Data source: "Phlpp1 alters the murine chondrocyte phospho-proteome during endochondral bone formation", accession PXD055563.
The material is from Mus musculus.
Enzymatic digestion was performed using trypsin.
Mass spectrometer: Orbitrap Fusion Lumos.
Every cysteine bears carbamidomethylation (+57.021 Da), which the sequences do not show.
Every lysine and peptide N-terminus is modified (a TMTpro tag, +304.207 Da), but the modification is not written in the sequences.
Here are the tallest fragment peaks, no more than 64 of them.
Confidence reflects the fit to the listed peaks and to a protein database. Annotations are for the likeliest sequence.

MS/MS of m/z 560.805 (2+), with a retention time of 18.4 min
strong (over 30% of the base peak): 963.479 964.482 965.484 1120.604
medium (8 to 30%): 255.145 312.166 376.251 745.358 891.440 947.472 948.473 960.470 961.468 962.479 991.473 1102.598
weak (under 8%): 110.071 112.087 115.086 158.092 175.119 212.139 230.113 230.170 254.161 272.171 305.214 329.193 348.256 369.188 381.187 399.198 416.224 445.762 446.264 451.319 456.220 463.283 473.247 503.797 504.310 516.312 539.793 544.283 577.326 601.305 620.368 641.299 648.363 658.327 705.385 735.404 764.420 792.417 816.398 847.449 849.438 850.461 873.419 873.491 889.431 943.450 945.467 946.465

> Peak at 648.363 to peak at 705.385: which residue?
The gap comes to 57.022. The residue that fits is glycine (G), residue mass 57.021.

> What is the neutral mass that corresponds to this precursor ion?
From (m/z − 1.00728) × 2 we get 1119.595 Da.

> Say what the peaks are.
175.119 y1+ +R, 272.171 y2+ +P, 329.193 y3+ +G, 416.224 y4+ +S, 473.247 y5+ +G, 544.283 y6+ +A, 601.305 y7+ +G, 658.327 y8+ +G, 745.358 y9+ +S, 376.251 b1+ +A, 463.283 b2+ +S, 577.326 b4+ +GG, 648.363 b5+ +A, 705.385 b6+ +G, 792.417 b7+ +S, 849.438 b8+ +G, 158.092 y1-NH3+, 254.161 y2-H2O+, 255.145 y2-NH3+, 312.166 y3-NH3+, 399.198 y4-NH3+, 456.220 y5-NH3+, 641.299 y8-NH3+, 348.256 a1+, 620.368 a5+, 764.420 a7+, 1120.604 prec+, 112.087 immonium R-NH3, 305.214 whole tag

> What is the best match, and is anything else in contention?
ASGGAGSGPR
Probability: 99%

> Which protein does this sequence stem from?
SLAIN motif-containing protein 2 (Slain2, Q8CI08), residues 75 to 84.

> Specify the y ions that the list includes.
y1, y2, y3, y4, y5, y6, y7, y8 and y9.

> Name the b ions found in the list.
b1, b2, b4, b5, b6, b7 and b8.

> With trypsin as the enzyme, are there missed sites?
None were missed.